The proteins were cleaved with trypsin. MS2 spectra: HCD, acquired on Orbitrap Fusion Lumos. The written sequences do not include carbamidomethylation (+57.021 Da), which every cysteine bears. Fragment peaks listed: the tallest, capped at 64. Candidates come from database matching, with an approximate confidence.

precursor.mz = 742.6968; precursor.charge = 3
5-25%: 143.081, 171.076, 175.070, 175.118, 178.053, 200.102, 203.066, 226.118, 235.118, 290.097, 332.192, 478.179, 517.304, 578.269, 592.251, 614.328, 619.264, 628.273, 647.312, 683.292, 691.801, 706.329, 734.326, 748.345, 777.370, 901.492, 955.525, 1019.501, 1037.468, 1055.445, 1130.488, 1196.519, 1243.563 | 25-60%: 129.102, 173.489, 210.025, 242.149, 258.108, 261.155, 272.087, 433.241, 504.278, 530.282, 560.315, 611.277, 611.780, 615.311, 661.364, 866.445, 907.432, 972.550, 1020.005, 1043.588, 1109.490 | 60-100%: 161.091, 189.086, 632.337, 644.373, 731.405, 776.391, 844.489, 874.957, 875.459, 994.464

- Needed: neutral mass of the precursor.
  The m/z less the proton mass (1.00728), all multiplied by 3, is 2225.069 Da.

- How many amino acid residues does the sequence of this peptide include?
  Residue count: 21.

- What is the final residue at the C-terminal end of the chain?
  K, that is, lysine.

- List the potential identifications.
  TSSSDPHQSQQAQLVQATANK (prob. 0.99)

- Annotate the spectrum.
  261.16 = y2 | 332.19 = y3 | 433.24 = y4 | 504.28 = y5 | 632.34 = y6 | 731.41 = y7 | 844.49 = y8 | 972.55 = y9 | 1043.59 = y10 | 874.96 = y16++ | 1019.50 = y19++ | 189.09 = b2 | 478.18 = b5 | 1055.45 = b10 | 592.25 = b11++ | 691.80 = b13++ | 748.35 = b14++ | 129.10 = y1-H2O | 614.33 = y6-H2O | 615.31 = y6-NH3 | 955.53 = y9-NH3 | 866.45 = y16-NH3++ | 171.08 = b2-H2O | 258.11 = b3-H2O | 619.26 = b12-NH3++ | 683.29 = b13-NH3++ | 161.09 = a2 | 175.07 = internal-SS | 200.10 = internal-QA | 203.07 = internal-SD | 235.12 = internal-PH | 242.15 = internal-QL | 272.09 = internal-SSD-H2O | 290.10 = internal-SSD | 578.27 = internal-PHQSQ | 706.33 = internal-PHQSQQ | 875.46 = y16++ isotope | 1020.01 = y19++ isotope

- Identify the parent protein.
  Signal transducer and activator of transcription (Stat2, Q3UDU1), residues 184 to 204.

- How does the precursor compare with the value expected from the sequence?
  Referenced to the computed m/z of 742.6964, the error is +0.6 ppm.

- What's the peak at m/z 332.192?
  Assignment for m/z 332.192: y3, i.e. the last 3 residues (ANK), charge 1+.